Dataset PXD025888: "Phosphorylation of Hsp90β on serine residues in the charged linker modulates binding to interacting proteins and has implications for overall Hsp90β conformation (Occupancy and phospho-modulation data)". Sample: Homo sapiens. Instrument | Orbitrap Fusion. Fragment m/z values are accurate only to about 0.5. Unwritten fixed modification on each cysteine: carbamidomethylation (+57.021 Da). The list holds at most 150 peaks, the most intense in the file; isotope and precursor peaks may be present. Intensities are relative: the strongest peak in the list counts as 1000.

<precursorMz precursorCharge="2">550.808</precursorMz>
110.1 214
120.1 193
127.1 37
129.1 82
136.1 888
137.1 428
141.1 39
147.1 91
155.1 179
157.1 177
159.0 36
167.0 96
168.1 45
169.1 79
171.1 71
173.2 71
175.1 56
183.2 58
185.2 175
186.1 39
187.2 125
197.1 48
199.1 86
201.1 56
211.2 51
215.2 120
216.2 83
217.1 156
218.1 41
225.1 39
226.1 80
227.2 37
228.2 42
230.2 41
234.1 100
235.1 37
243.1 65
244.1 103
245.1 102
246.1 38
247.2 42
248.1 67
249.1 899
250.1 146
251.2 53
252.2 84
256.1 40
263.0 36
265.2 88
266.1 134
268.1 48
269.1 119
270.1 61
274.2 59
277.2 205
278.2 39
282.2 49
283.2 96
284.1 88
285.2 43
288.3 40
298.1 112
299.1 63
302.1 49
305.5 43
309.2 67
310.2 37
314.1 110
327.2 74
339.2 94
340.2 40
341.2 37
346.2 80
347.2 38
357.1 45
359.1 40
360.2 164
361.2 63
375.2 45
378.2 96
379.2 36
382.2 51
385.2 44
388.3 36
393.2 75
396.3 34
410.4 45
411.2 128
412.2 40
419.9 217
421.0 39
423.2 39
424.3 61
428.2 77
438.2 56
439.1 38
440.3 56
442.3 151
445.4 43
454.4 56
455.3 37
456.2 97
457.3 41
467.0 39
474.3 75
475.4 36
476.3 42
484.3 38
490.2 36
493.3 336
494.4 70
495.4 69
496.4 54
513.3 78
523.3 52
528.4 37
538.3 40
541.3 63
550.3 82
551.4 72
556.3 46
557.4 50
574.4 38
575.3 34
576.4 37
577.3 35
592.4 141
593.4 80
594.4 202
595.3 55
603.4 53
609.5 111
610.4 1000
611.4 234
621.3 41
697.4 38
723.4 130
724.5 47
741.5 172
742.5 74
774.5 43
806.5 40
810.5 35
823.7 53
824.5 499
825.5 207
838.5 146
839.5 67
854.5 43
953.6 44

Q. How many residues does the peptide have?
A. Peptide length = 10 residues.

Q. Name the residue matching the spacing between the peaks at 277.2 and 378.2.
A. A gap of 101.0 fits threonine (T), residue mass 101.0.

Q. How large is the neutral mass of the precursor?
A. 1099.601 Da [(m/z − 1.00728) × 2].

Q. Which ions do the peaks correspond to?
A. y1 +K(+8) = 155.1, y3 +TE = 385.2, y4 +G = 442.3, y5 +A = 513.3, y6 +P = 610.4, y7 +L = 723.4, y8 +T = 824.5, b2 +YI = 277.2, b3 +T = 378.2, y2-18 = 266.1, y8-18 = 806.5, b3-18 = 360.2, a2 = 249.1, y6 M+1 = 611.4, y7 M+1 = 724.5, y8 M+1 = 825.5

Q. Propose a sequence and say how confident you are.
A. YITLPAGTEK(+8) [very high]

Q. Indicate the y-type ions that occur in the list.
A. y1, y3, y4, y5, y6, y7 and y8.